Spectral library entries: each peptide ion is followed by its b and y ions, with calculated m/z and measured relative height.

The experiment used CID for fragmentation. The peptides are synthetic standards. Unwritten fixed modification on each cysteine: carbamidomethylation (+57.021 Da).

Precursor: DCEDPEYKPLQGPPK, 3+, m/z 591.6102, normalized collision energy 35
199.624	20	y4++
276.065	100	b2
368.721	30	y7++
405.107	30	b3
432.769	10	y8++
514.300	50	y9++
519.198	20	b8++
520.134	110	b4
526.298	20	y5
627.348	759	y11++
684.862	360	y12++
736.435	80	y7
746.230	20	b6
749.383	999	y13++
765.332	60	b13++
909.293	30	b7

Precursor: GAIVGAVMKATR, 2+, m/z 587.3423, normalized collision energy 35
175.119	40	y1
242.150	200	b3
276.167	40	y2
341.218	80	b4
347.204	130	y3
353.207	50	y6++
388.726	50	y7++
398.240	40	b5
414.244	20	b9++
417.237	310	y8++
449.763	20	b10++
466.771	699	y9++
469.277	120	b6
475.299	170	y4
500.286	110	b11++
523.313	420	y10++
558.832	200	y11++
568.345	120	b7
606.339	310	y5
699.386	60	b8
705.408	290	y6
776.445	220	y7
827.481	20	b9
833.466	999	y8
898.518	60	b10
932.535	270	y9
999.566	60	b11
1045.619	70	y10

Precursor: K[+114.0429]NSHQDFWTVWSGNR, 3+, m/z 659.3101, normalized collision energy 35
289.162	20	y2
291.143	20	b4++
310.151	60	y5++
346.183	200	y3
355.172	40	b5++
357.188	50	b2
359.685	50	y6++
410.209	30	y7++
412.686	240	b6++
433.215	310	y4
444.220	50	b3
486.220	210	b7++
503.249	120	y8++
576.783	240	y9++
579.260	480	b8++
581.279	140	b4
619.295	999	y5
629.784	579	b9++
634.296	120	y10++
679.318	989	b10++
698.326	20	y11++
709.338	30	b5
718.363	270	y6
766.855	20	y12++
772.357	420	b11++
810.371	60	y13++
815.873	400	b12++
819.411	280	y7
824.365	160	b6
844.384	110	b13++
867.393	60	y14++
901.406	40	b14++
971.433	70	b7
1005.490	20	y8
1152.558	30	y9
1157.512	60	b8
1258.560	20	b9
1357.628	30	b10

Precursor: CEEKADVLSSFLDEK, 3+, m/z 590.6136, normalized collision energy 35
252.637	30	y4++
276.155	150	y2
290.081	40	b2
326.171	10	y5++
367.145	60	b6++
369.687	30	y6++
391.182	110	y3
413.203	120	y7++
416.679	200	b7++
419.123	40	b3
469.745	160	y8++
473.221	579	b8++
504.266	240	y4
516.737	280	b9++
519.279	110	y9++
547.218	70	b4
560.253	100	b10++
576.793	90	y10++
612.311	20	y11++
618.255	40	b5
633.787	70	b11++
651.335	300	y5
676.359	30	y12++
690.329	120	b12++
733.282	90	b6
738.367	529	y6
740.880	90	y13++
747.843	390	b13++
805.401	60	y14++
812.364	130	b14++
825.399	999	y7
832.351	420	b7
938.483	160	y8
945.435	190	b8
1032.467	20	b9
1266.567	10	b11

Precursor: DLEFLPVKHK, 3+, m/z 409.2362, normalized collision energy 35
229.118	150	b2
304.698	20	y5++
358.161	30	b3
361.240	20	y6++
434.774	170	y7++
499.295	999	y8++
608.388	10	y5

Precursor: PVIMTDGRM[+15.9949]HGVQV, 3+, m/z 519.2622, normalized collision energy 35
197.128	80	b2
246.145	30	y2
310.213	30	b3
345.213	10	y3
402.235	70	y4
421.719	30	y7++
435.729	20	b8++
441.253	60	b4
450.229	360	y8++
507.743	80	y9++
509.246	20	b9++
542.301	30	b5
558.267	60	y10++
577.776	60	b10++
606.287	80	b11++
623.787	110	y11++
655.821	220	b12++
657.328	180	b6
680.329	999	y12++
686.329	30	y6
714.349	20	b7
719.850	160	b13++
729.863	170	y13++

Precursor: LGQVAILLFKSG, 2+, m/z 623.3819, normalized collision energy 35
291.166	80	y3
299.171	50	b3
389.247	110	y7++
398.240	50	b4
424.766	20	y8++
438.235	130	y4
469.277	110	b5
474.300	30	y9++
538.329	210	y10++
542.350	230	b10++
551.319	170	y5
566.840	120	y11++
582.361	679	b6
585.866	999	b11++
664.403	160	y6
695.445	170	b7
777.487	100	y7
808.529	230	b8
848.524	110	y8
947.592	20	y9
955.598	270	b9
1083.693	210	b10

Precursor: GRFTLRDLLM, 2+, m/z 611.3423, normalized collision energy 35
214.130	40	b2
263.142	50	y2
366.219	130	b6++
376.226	100	y3
380.723	30	y6++
423.733	999	b7++
462.246	80	b4
480.275	210	b8++
491.253	10	y4
536.817	390	b9++
575.330	70	b5
582.832	350	y9++
647.354	50	y5
731.431	10	b6
760.439	50	y6
846.458	70	b7
861.486	60	y7
959.542	30	b8
1008.555	120	y8

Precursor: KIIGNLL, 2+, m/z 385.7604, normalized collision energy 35
132.102	240	y1
242.186	140	b2
245.186	350	y2
320.213	110	b6++
355.270	490	b3
359.229	10	y3
412.292	20	b4
416.250	310	y4
526.335	330	b5
529.334	230	y5
639.419	999	b6

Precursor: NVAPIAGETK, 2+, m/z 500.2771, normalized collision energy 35
214.119	430	b2
248.160	10	y2
285.156	310	b3
358.203	40	y7++
393.721	70	y8++
434.225	20	y4
443.256	20	y9++
566.330	20	b6
618.346	10	y6
715.398	739	y7
752.394	10	b8
786.436	999	y8
853.441	10	b9

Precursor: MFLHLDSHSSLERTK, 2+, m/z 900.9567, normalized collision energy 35
279.116	30	b2
392.200	40	b3
404.262	100	y3
410.730	10	y7++
479.259	40	y8++
522.775	20	y9++
529.259	230	b4
533.304	60	y4
534.750	10	b9++
580.289	20	y10++
636.831	60	y11++
642.343	320	b5
646.388	80	y5
699.330	60	b12++
705.360	579	y12++
733.420	150	y6
757.370	659	b6
761.902	350	y13++
777.380	180	b13++
820.452	280	y7
827.904	230	b14++
835.436	130	y14++
844.402	130	b7
957.511	220	y8
981.461	90	b8
1044.543	999	y9
1068.493	90	b9
1155.525	10	b10
1159.570	689	y10
1268.609	50	b11
1272.654	440	y11
1397.652	150	b12
1409.713	150	y12
1522.797	30	y13

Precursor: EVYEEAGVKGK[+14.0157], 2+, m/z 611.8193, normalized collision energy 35
218.150	60	y2
229.118	90	b2
287.190	30	y6++
346.245	130	y3
351.711	40	y7++
392.182	40	b3
416.232	40	y8++
445.313	60	y4
497.764	749	y9++
502.335	310	y5
503.248	130	b9++
521.224	80	b4
547.298	849	y10++
573.372	500	y6
650.267	160	b5
702.414	320	y7
721.304	50	b6
778.325	70	b7
831.457	220	y8
877.394	40	b8
994.520	999	y9
1005.489	20	b9
1062.510	20	b10
1093.589	30	y10

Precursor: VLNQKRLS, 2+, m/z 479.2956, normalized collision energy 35
213.160	150	b2
219.134	20	y2
316.198	20	y5++
327.203	50	b3
370.232	160	b6++
373.219	999	y6++
375.235	210	y3
426.774	240	b7++
429.761	569	y7++
455.261	70	b4
503.330	250	y4
583.356	20	b5
631.389	170	y5
739.457	50	b6
745.432	599	y6
858.516	20	y7